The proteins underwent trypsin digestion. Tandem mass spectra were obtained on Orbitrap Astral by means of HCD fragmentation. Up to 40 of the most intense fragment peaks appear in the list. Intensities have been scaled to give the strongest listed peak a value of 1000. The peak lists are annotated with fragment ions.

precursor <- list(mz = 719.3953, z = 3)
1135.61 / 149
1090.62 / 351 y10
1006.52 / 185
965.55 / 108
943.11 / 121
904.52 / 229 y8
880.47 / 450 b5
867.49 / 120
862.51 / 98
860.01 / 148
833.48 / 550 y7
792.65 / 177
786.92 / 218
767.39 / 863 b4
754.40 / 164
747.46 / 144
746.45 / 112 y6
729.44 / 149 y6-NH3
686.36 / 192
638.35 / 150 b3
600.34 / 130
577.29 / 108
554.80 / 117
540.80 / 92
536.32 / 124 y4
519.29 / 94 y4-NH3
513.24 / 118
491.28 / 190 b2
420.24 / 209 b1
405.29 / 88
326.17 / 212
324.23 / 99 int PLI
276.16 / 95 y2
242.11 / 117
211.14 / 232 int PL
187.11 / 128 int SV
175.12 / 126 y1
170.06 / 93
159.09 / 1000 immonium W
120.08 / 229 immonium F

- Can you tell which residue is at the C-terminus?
  R (arginine).

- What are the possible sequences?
  (tmtpro)-DAFELWSVASPLIFTR, probability 99%

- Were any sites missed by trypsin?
  Missed cleavages: none.

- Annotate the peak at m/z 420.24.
  That's b1 at m/z 420.24, in other words the first residue (D), charge 1+.